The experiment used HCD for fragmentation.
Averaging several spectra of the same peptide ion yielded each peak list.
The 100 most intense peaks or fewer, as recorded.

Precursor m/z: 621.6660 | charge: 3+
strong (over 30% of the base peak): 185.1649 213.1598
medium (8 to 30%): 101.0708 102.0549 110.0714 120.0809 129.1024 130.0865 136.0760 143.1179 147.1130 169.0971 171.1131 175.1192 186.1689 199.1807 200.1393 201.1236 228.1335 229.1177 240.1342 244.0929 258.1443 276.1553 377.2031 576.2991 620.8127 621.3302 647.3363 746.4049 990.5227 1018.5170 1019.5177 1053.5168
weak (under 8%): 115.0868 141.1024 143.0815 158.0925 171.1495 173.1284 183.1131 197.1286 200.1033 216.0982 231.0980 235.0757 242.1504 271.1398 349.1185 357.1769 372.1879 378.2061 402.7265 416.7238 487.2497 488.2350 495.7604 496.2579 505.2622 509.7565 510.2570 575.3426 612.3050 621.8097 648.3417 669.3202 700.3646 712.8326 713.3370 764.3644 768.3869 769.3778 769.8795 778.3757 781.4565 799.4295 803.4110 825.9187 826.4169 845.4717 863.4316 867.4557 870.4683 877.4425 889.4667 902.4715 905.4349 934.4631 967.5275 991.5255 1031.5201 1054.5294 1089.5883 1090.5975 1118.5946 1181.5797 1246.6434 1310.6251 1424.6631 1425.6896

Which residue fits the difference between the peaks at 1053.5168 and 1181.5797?
The spacing comes out at 128.0629. That corresponds to glutamine (Q), residue mass 128.0586.

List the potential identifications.
VILLNEQGEVVAAQTEK + a sodium ion in place of a proton (+21.982 Da) (site open), 99%

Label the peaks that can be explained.
147.11: y1, 276.16: y2, 377.20: y3, 505.26: y4, 576.30: y5, 647.34: y6, 746.40: y7, 845.47: y8, 1053.52: y10, 1181.58: y11, 1310.63: y12, 1424.66: y13, 712.83: y13^2, 769.38: y14^2, 825.92: y15^2, 213.16: b2, 1018.52: b9, 129.10: y1-18, 130.09: y1-17, 258.14: y2-18, 487.25: y4-18, 488.24: y4-17, 185.16: a2, 990.52: a9, 115.09: int AA-28, 143.08: int AA, 143.12: int VA-28, 171.11: int VA, 200.10: int AQ, 200.14: int LN-28, 216.10: int NE-28, 228.13: int LN, 231.10: int TE, 242.15: int VAA, 244.09: int NE, 271.14: int AAQ, 357.18: int LNE, 372.19: int AAQT, 101.07: Q immonium, 102.05: E immonium, 186.17: a2 13C, 378.21: y3 13C, 648.34: y6 13C, 713.34: y13^2 13C, 769.88: y14^2 13C, 826.42: y15^2 13C, 991.53: a9 13C, 1019.52: b9 13C, 1054.53: y10 13C, 1425.69: y13 13C